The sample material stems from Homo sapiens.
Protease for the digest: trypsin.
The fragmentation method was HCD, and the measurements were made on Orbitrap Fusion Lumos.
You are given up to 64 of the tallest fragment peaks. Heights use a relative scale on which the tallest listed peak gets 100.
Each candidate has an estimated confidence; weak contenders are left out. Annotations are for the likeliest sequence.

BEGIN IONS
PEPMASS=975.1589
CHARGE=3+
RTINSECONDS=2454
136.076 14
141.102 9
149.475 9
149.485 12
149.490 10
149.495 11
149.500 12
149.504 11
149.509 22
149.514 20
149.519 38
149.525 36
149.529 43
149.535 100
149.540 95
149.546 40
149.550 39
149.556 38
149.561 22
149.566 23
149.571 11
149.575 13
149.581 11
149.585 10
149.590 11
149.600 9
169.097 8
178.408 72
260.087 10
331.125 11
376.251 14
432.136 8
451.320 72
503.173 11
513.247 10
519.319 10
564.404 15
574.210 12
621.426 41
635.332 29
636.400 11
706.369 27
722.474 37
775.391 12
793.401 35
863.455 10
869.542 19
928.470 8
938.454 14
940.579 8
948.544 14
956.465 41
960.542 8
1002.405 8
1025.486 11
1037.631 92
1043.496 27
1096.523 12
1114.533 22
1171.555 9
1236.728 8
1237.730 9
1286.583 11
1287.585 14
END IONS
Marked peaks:
- 451.32: y1
- 564.40: y2
- 621.43: y3
- 722.47: y4
- 869.54: y5
- 940.58: y6
- 1037.63: y7
- 519.32: y7^2
- 1236.73: y9
- 376.25: b1
- 635.33: b4
- 706.37: b5
- 793.40: b6
- 956.47: b7
- 1043.50: b8
- 1114.53: b9
- 1171.56: b10
- 1286.58: b11
- 775.39: b6-H2O
- 938.45: b7-H2O
- 1025.49: b8-H2O
- 1096.52: b9-H2O
- 928.47: a7
- 260.09: int(SGD)
- 331.13: int(SGDA)
- 136.08: imm(Y)
- 1237.73: y9+i
- 1287.59: b11+i
Candidates:
1. [TMTpro]-ASGDASYSAGDSGDAAAQPAFTGIK[TMTpro] (prob. 99%)
Mods: a TMTpro tag on the N-terminus and a TMTpro tag on K25
Cleavages seen: 17 of 24
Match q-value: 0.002
Precursor neutral mass: 2922.455 Da